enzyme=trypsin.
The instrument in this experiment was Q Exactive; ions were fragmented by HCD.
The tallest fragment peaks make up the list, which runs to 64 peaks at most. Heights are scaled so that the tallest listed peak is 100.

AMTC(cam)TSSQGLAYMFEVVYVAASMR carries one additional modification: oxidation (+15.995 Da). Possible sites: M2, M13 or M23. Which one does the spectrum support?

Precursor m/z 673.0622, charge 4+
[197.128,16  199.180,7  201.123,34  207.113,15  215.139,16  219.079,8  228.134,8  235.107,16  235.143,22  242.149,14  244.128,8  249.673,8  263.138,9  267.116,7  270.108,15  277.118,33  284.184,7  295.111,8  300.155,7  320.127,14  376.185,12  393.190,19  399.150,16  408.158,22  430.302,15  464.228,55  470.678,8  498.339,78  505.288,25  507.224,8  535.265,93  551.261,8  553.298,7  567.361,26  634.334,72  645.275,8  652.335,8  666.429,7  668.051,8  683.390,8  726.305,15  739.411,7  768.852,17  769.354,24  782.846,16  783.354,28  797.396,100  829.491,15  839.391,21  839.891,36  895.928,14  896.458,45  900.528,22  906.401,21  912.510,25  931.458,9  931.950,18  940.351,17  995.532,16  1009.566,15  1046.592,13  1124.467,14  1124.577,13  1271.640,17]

Supporting ion data: b3 at 320.127, b9 at 940.351 and b11 at 1124.467. Fit: M2, not M13. Localization to M2 is in line with y5 at 535.265, y6 at 634.334 and y7 at 797.396; localization to M23 is not. Position of the modification: M2. Written out: AM(ox)TC(cam)TSSQGLAYMFEVVYVAASMR.

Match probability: 0.99
Identified fragments: b2 at 219.08; internal GLA at 242.15; b3 at 320.13; internal FEV at 376.19; y3 at 393.19; internal MFE at 408.16; y4 at 464.23; internal MFEV at 507.22; y5 at 535.27; y6 at 634.33; y7 at 797.40; y8 at 896.46; b9 at 940.35; y9 at 995.53; b11 at 1124.47; y10 at 1124.58; y11 at 1271.64